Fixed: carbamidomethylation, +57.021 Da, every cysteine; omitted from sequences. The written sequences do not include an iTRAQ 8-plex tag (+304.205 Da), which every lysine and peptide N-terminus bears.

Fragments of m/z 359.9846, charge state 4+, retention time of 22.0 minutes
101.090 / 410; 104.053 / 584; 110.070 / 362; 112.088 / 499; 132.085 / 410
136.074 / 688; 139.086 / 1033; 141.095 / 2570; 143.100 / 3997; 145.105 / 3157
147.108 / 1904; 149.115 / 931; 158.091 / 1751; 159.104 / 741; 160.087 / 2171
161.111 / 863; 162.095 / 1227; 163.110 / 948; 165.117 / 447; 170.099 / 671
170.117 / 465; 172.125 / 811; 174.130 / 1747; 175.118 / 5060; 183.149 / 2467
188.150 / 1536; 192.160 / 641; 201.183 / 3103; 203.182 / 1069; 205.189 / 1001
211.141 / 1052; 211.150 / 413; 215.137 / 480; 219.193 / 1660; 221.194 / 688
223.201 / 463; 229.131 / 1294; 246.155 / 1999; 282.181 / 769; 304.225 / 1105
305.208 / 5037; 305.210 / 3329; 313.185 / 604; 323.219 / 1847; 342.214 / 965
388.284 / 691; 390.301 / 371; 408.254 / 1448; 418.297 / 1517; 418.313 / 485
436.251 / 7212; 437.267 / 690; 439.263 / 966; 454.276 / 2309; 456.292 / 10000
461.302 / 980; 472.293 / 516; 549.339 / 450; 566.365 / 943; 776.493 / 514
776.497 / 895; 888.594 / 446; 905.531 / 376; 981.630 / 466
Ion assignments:
104.053	M immonium
112.088	R-NH3 immonium
158.091	y1-NH3
175.118	y1
229.131	y2-NH3
246.155	y2
282.181	PLA internal
305.210	whole tag
342.214	y3-NH3
408.254	a1
436.251	b1
439.263	y4-NH3
456.292	y4
549.339	b2
888.594	y5
981.630	b3
Leading candidate: MLKPLAR [firm]
Cleavages seen: 5 of 6 | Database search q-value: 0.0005 | Precursor neutral mass: 1435.909 Da

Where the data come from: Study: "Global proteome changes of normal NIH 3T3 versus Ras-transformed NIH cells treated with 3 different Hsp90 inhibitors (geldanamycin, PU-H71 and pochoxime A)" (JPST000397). The sample was obtained from Mus musculus. The sample: material: cultured fibroblast cells; time: 24 h treatment; medium: DMEM with 10% fetal bovine serum; mixed in run: normal NIH-3T3 and Ras-transformed NIH-3T3 cells treated with vehicle (DMSO), geldanamycin, PU-H71 or pochoxime A. Peptides were generated by digestion with trypsin. The mass spectrometer used for acquisition was TripleTOF 5600.